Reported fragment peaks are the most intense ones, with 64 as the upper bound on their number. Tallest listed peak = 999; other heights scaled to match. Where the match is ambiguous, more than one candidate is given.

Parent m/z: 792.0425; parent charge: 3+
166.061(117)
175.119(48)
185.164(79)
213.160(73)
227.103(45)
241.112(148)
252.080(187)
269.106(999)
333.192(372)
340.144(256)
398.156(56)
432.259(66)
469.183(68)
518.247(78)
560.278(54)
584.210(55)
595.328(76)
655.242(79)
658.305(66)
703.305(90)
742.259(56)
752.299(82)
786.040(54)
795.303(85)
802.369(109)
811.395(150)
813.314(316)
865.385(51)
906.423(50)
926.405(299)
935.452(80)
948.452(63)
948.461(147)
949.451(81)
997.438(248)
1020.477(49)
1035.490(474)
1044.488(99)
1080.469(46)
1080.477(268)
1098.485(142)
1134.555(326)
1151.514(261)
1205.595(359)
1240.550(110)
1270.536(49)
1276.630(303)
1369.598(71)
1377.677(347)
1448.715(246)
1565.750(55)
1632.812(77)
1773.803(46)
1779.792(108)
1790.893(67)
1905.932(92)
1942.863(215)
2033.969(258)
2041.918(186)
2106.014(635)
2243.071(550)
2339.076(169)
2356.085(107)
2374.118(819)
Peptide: MHAEDASALATAAVSHSEYVWK (0.99)
Modified residues: none | Elemental formula: C104H156N28O34S | Mass error: -0.1 ppm | Explained intensity: 79% | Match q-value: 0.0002 | Neutral mass: 2373.106 Da | Residues the ladder does not order: S7-A8, S17-E18, W21-K22
Peaks accounted for: 241.11 (a2) | 269.11 (b2) | 333.19 (y2) | 340.14 (b3) | 398.16 (b8-H2O++) | 432.26 (y3) | 469.18 (b4) | 518.25 (y8++) | 584.21 (b5) | 595.33 (y4) | 655.24 (b6) | 786.04 (prec-H2O+++) | 795.30 (b8-H2O) | 811.40 (y6) | 813.31 (b8) | 926.41 (b9) | 948.46 (y7) | 997.44 (b10) | 1035.49 (y8) | 1080.48 (b11-H2O) | 1098.49 (b11) | 1134.56 (y9) | 1151.51 (b12-H2O) | 1205.60 (y10) | 1240.55 (b13) | 1276.63 (y11) | 1377.68 (y12) | 1448.72 (y13) | 1779.79 (b18) | 1790.89 (y17) | 1905.93 (y18) | 1942.86 (b19) | 2041.92 (b20) | 2106.01 (y20) | 2243.07 (y21) | 2374.12 (prec)

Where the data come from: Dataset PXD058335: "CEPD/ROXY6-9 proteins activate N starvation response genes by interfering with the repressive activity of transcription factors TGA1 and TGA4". Species sampled: Arabidopsis thaliana. Enzyme: trypsin. For these measurements the instrument was Q Exactive HF. Fragments with a clear isotope pattern were recalculated as singly charged ions.